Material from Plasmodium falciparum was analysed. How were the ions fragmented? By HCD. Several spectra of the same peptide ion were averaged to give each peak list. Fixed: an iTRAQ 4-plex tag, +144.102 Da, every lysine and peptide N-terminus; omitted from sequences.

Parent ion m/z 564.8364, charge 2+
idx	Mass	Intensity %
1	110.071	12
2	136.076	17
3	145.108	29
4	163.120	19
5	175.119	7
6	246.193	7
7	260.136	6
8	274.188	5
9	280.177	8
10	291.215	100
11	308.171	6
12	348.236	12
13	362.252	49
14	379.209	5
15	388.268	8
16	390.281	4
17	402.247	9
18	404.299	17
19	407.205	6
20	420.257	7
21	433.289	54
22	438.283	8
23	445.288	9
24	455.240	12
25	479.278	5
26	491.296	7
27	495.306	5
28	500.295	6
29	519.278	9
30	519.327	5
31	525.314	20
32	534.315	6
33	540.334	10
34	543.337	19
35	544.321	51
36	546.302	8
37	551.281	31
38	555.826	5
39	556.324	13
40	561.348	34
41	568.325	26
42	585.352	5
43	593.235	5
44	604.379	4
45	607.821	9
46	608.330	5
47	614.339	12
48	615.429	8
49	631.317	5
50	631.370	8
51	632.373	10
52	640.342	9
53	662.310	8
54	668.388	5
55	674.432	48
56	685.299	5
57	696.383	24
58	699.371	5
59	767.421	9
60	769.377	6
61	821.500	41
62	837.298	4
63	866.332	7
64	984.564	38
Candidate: YFLQAAK (confident, 99%)
PTMs: only the fixed ones
Calculated mass: 1127.6583 Da
Explained intensity: 59%
Bonds covered: 6 of 6
Stretches of unproven order: none
Marked peaks: 291.22 [y1]; 362.25 [y2]; 433.29 [y3]; 561.35 [y4]; 674.43 [y5]; 821.50 [y6]; 308.17 [b1]; 455.24 [b2]; 568.33 [b3]; 696.38 [b4]; 767.42 [b5]; 274.19 [y1-NH3]; 543.34 [y4-H2O]; 544.32 [y4-NH3]; 280.18 [a1]; 540.33 [a3]; 668.39 [a4]; 555.83 [precursor-H2O^2+]; 556.32 [precursor-NH3^2+]; 136.08 [immonium Y]; 145.11 [tag ion]